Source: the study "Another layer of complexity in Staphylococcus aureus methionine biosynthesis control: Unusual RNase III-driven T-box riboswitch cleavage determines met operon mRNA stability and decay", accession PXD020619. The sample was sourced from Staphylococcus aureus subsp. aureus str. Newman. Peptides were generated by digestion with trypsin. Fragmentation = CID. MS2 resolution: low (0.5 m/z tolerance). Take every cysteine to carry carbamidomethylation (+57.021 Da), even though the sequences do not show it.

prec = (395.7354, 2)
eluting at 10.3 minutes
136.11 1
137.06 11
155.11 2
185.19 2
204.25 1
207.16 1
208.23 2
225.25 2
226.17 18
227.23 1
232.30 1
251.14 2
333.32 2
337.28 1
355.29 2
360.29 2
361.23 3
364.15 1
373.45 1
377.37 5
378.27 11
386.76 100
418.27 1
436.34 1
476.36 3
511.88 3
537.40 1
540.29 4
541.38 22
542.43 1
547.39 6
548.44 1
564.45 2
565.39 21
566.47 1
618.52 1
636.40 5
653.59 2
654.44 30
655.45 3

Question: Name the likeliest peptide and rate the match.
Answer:
- K[+8.0142]IGEEAK[+8.0142]: secure, 99%

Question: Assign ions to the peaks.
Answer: y1-H2O = 137.06; y1 = 155.11; y2-H2O = 208.23; y2 = 226.17; y3 = 355.29; prec-H2O^2 = 386.76; y5 = 541.38; y5 iso1 = 542.43; b5-H2O = 547.39; b5 = 565.39; b5 iso1 = 566.47; y6 = 654.44; y6 iso1 = 655.45